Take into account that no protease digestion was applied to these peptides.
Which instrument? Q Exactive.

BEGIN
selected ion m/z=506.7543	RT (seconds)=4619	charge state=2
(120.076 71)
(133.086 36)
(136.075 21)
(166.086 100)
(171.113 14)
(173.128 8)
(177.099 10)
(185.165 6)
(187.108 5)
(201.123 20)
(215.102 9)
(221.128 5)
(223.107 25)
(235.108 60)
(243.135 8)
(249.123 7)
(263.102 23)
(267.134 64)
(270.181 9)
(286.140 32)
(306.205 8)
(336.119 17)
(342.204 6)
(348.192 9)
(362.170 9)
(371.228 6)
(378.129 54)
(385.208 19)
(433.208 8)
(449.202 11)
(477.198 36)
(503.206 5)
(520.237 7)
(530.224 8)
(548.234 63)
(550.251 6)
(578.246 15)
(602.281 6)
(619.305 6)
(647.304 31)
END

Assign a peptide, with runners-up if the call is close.
DFDVAVVTF
Reliability: 0.99

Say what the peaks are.
166.09: y1; 171.11: int VA; 173.13: int VT-CO; 187.11: int DV-CO; 201.12: int VT; 215.10: int DV; 235.11: a2; 249.12: y2-H2O; 263.10: b2; 267.13: y2; 270.18: int VAV; 286.14: int DVA; 348.19: y3-H2O; 362.17: int FDV; 371.23: int AVVT; 378.13: b3; 385.21: int DVAV; 433.21: int FDVA; 449.20: a4; 477.20: b4; 520.24: a5; 530.22: b5-H2O; 548.23: b5; 619.31: a6; 647.30: b6

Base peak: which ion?
For m/z 166.086, the assignment is y1: the last residue (F), charge 1+.

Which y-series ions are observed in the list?
y1 and y2.